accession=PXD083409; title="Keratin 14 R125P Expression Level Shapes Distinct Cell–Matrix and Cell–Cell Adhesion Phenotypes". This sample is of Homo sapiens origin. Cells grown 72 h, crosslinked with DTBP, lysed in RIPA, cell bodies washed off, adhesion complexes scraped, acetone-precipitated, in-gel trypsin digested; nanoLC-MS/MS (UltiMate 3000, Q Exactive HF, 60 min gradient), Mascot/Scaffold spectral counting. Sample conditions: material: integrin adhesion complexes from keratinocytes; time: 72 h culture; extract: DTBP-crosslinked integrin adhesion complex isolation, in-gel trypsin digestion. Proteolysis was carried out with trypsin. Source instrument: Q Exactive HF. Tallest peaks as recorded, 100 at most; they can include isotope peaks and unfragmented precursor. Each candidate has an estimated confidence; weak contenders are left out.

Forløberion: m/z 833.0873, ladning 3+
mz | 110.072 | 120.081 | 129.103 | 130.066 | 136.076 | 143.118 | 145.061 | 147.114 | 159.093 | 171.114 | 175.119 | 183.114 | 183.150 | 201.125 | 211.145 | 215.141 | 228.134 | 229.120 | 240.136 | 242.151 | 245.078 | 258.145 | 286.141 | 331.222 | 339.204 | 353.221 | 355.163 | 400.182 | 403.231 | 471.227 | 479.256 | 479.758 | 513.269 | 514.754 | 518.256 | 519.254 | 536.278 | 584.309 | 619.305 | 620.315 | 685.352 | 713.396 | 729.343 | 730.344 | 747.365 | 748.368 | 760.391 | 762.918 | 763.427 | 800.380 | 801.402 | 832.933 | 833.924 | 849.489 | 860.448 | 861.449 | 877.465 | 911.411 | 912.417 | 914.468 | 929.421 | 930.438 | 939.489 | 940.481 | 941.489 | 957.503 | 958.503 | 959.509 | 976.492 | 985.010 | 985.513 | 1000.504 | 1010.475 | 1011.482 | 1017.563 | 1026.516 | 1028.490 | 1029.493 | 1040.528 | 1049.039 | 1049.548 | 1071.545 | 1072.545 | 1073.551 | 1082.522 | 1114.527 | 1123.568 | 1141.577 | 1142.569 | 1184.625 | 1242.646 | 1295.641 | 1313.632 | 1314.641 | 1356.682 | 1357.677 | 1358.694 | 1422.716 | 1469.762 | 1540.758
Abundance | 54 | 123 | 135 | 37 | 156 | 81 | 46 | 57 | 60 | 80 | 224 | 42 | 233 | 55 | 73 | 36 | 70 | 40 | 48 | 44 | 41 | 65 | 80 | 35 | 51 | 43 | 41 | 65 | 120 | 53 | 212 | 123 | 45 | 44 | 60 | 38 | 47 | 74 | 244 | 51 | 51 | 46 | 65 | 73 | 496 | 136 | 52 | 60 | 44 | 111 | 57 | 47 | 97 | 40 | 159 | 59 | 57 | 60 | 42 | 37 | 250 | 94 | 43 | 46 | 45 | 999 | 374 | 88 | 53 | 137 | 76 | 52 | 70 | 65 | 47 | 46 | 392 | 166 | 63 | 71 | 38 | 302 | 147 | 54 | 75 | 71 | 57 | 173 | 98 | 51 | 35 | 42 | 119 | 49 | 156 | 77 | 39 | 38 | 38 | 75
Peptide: [+42.0106]-KANDITDEVLDGLNPIQTDVER
Assignment confidence: 55%
Marked peaks: y8 = 957.503, y6 = 747.365, b9 = 1028.490, y8 13C = 958.503, y9 = 1071.545, b8 = 929.421, y5 = 619.305, int. PI-CO = 183.150, y1 = 175.119, y8(2+) = 479.256, b10 = 1141.577, b9 13C = 1029.493, y7 = 860.448, y12 = 1356.682, y9 13C = 1072.545, y6 13C = 748.368, y8(2+) 13C = 479.758, y3 = 403.231, b12 = 1313.632, b7 = 800.380, y8 13C2 = 959.509, a1 = 143.118, b1 = 171.114, int. LDG = 286.141, y12 13C = 1357.677, b14 = 1540.758, b5 = 584.309, int. PI = 211.145, y6-NH3 = 730.344, int. LN = 228.134, b9-H2O = 1010.475, b9-H2O 13C = 1011.482, int. DGLN = 400.182, y4 = 518.256, b8-H2O = 911.411, y7 13C = 861.449, b10-H2O = 1123.568, int. DI-CO = 201.125, y9 13C2 = 1073.551, b4 = 471.227, a9 = 1000.504, int. PIQ = 339.204, b6 = 685.352, y10 = 1184.625, b12 13C = 1314.641, y9(2+) = 536.278, y8-NH3 = 940.481, y8-NH3 13C = 941.489, b2 = 242.151, b9(2+) = 514.754, y8-H2O = 939.489, b8-H2O 13C = 912.417, int. DE = 245.078, int. DI = 229.120, y13 = 1469.762, int. IT = 215.141